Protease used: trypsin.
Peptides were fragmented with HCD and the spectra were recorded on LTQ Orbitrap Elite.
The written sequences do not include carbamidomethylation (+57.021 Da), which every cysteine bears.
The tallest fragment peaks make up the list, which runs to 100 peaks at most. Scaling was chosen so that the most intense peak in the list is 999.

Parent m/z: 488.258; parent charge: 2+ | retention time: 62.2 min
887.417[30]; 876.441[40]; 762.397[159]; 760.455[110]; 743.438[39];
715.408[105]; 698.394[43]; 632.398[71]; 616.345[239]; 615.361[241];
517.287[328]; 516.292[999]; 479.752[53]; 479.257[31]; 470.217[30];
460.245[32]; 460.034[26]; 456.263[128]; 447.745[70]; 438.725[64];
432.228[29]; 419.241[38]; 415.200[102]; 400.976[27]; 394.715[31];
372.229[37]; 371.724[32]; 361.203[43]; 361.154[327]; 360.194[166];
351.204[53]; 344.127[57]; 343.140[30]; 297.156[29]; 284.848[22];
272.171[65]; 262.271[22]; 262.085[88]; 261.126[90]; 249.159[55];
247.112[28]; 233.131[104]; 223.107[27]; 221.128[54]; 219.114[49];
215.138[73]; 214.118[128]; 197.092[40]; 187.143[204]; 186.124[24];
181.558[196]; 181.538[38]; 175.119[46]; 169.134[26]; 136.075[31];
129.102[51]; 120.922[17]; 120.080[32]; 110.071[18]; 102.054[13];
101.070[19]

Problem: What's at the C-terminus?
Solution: Arginine, written R.

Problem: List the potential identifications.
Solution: VNM[+15.9949]VPFPR (high, 99%)

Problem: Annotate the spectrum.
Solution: Imm-F 120.080, y1 175.119, a2 186.124, b2-17 197.092, b2 214.118, int(M[+15.9949]V-28) 219.114, int(M[+15.9949]V) 247.112, int(NM[+15.9949]) 262.085, y2 272.171, b3-64 297.156, b3-18 343.140, b3-17 344.127, b3 361.154, y3 419.241, y7(2+) 438.725, precursor-18(2+) 479.257, y4 516.292, y5 615.361, y6-64 698.394, y6 762.397, y7 876.441

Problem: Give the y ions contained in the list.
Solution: y1, y2, y3, y4, y5, y6 and y7.

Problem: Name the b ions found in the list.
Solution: b2 and b3.

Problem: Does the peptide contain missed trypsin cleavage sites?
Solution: None were missed.

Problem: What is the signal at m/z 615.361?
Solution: mz=615.361; ion=y5; description=the last 5 residues (VPFPR), charge 1+